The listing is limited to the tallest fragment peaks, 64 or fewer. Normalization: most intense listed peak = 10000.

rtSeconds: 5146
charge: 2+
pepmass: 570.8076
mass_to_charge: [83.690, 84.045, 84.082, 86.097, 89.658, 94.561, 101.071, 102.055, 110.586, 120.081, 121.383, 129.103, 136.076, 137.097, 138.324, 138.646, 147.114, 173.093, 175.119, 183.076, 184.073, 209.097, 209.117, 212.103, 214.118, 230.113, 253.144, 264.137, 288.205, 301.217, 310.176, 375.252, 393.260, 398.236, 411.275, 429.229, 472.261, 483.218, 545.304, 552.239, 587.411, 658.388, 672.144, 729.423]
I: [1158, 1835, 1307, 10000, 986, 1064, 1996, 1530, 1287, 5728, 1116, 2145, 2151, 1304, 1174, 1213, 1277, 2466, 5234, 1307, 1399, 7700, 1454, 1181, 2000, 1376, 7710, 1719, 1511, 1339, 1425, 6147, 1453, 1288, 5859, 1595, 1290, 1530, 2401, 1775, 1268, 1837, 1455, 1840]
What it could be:
* [Gln->pyro-Glu]-QATQALQEIR (99%)
Formula: C48H81N15O17; Calculated mass: 1139.5935 Da; Error: +6.3 ppm; Share of listed intensity explained: 30%; Backbone bonds with an ion: 6 of 9; Protein: PH domain-containing protein (PLEKHO2, A0ABI7ZH29); Measured neutral mass: 1139.601 Da
Marked peaks: 84.045 -> a1, 86.097 -> L/I immonium, 101.071 -> Q immonium, 102.055 -> E immonium, 175.119 -> y1, 183.076 -> b2, 288.205 -> y2, 483.218 -> b5, 545.304 -> y4, 658.388 -> y5, 729.423 -> y6

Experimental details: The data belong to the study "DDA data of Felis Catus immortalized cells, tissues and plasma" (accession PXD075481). Organism of origin: Felis catus. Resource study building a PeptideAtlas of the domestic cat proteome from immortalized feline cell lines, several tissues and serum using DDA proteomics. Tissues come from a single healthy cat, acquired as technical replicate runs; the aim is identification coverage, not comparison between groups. Recorded for this sample: material: brain tissue; health: healthy. Digestion enzyme: trypsin. MS/MS on Q Exactive HF, fragmentation by HCD.